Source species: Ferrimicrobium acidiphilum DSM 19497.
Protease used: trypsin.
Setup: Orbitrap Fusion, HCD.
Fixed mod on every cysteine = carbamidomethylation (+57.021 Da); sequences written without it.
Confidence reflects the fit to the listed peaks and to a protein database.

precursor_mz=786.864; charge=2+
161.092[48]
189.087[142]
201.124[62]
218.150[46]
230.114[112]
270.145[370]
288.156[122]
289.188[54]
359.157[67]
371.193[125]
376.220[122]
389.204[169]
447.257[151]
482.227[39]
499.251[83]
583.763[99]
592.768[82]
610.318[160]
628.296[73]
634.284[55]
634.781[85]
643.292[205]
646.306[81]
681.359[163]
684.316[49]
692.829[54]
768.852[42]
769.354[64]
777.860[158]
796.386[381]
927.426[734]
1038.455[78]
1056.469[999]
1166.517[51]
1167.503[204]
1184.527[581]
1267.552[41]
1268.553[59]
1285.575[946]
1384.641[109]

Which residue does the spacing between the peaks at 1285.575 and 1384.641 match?
A gap of 99.066 fits valine (V), residue mass 99.068.

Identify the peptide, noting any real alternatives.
{"TSVTQEMDAYASAAK": "99%"}

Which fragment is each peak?
161.09: a2, 189.09: b2, 201.12: y2-NH3, 218.15: y2, 230.11: internal-TQ, 270.15: b3-H2O, 288.16: b3, 289.19: y3, 359.16: internal-TQE, 371.19: b4-H2O, 376.22: y4, 389.20: b4, 447.26: y5, 499.25: b5-H2O, 583.76: y11-H2O++, 592.77: y11++, 610.32: y6, 628.30: b6-H2O, 634.28: y12-H2O++, 634.78: y12-NH3++, 643.29: y12++, 646.31: b6, 681.36: y7, 684.32: y13-NH3++, 692.83: y13++, 777.86: prec-H2O++, 796.39: y8, 927.43: y9, 1038.46: y10-H2O, 1056.47: y10, 1166.52: y11-H2O, 1167.50: y11-NH3, 1184.53: y11, 1268.55: y12-NH3, 1285.58: y12, 1384.64: y13

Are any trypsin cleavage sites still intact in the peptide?
It has none.

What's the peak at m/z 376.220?
m/z 376.220 is labelled y4, which refers to the last 4 residues (SAAK), charge 1+.